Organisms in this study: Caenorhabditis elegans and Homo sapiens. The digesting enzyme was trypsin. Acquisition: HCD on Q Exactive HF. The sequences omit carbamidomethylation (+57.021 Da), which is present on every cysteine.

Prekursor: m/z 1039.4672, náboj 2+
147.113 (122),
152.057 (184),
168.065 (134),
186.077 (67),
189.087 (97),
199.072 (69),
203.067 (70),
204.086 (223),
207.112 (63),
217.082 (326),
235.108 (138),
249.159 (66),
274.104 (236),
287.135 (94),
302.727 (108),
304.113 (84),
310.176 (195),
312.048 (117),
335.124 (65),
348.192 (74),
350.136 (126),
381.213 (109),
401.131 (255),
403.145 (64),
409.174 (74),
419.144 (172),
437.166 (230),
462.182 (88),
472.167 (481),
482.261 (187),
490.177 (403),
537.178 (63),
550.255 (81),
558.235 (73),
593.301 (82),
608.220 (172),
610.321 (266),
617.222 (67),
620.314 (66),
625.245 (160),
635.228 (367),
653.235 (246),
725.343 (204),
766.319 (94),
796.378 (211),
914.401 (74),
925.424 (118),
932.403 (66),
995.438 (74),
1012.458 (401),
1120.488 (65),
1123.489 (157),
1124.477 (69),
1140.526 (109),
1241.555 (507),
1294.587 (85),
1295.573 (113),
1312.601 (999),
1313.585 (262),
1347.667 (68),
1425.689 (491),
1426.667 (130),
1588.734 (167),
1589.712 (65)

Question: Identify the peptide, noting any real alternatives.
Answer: SESDAYIATQSEADQTAYK (prob. 99%)

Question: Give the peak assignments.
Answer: 147.113 -> y1, 189.087 -> a2, 199.072 -> b2-H2O, 203.067 -> internal SD, 207.112 -> internal AY-CO, 217.082 -> b2, 235.108 -> internal AY, 274.104 -> internal SDA, 304.113 -> b3, 310.176 -> y2, 348.192 -> internal AYI, 350.136 -> internal DAY, 381.213 -> y3, 401.131 -> b4-H2O, 403.145 -> internal ESDA, 419.144 -> b4, 437.166 -> internal SDAY, 462.182 -> a5, 472.167 -> b5-H2O, 482.261 -> y4, 490.177 -> b5, 593.301 -> y5-NH3, 610.321 -> y5, 625.245 -> a6, 635.228 -> b6-H2O, 653.235 -> b6, 725.343 -> y6, 766.319 -> b7, 796.378 -> y7, 925.424 -> y8, 995.438 -> y9-NH3, 1012.458 -> y9, 1123.489 -> y10-NH3, 1140.526 -> y10, 1241.555 -> y11, 1294.587 -> y12-H2O, 1295.573 -> y12-NH3, 1312.601 -> y12, 1425.689 -> y13, 1588.734 -> y14

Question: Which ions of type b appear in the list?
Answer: b2, b3, b4, b5, b6 and b7.